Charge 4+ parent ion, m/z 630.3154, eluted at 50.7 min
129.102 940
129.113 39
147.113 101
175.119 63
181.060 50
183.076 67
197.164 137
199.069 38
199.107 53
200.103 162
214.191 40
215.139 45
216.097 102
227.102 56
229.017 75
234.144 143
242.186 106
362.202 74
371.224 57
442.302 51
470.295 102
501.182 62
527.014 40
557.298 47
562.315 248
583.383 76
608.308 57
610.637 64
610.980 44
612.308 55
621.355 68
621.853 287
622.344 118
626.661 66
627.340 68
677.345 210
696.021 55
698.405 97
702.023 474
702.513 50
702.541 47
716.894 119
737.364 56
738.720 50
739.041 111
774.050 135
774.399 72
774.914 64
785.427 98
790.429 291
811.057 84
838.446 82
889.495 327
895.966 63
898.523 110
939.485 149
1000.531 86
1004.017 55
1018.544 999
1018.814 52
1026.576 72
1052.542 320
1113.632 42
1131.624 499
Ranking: {"AQSQPESDKDHERPLPALSWAR": "fairly confident, 90%"}
Calculated monoisotopic mass: 2517.2360 Da | Precursor mass error: -1.4 ppm | From protein: Membrane-associated phosphatidylinositol transfer protein 3 (PITPNM3, Q9BZ71) | Location: 944-965 | Order not shown by the fragments: A1-Q2, S3-Q4, H11-A21
Peak identities: 702.023 y18^3+ | 1052.542 y18^2+ | 200.103 b2 | 939.485 y16^2+ | 716.894 y12^2+ | 838.446 y14^2+ | 774.399 y13^2+ | 183.076 b2-NH3 | 626.661 y16^3+ | 895.966 y15^2+ | 175.119 y1 | 1004.017 y17^2+ | 129.113 immonium R
Probable second peptide in the scan: KIEVLDSLQSK, charge 2, m/z 630.36; its peaks: 147.113 y1 | 234.144 y2 | 242.186 b2 | 362.202 y3 | 470.295 b4 | 562.315 y5 | 583.383 b5 | 677.345 y6 | 698.405 b6 | 790.429 y7 | 889.495 y8 | 898.523 b8 | 1018.544 y9 | 1026.576 b9 | 1131.624 y10

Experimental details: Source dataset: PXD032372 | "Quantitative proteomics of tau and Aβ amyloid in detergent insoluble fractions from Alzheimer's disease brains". Source organism: Homo sapiens. The sample: material: frontal cortex; clinical group: Alzheimer's disease. Digestion: trypsin. Instrument: Orbitrap Eclipse, HCD.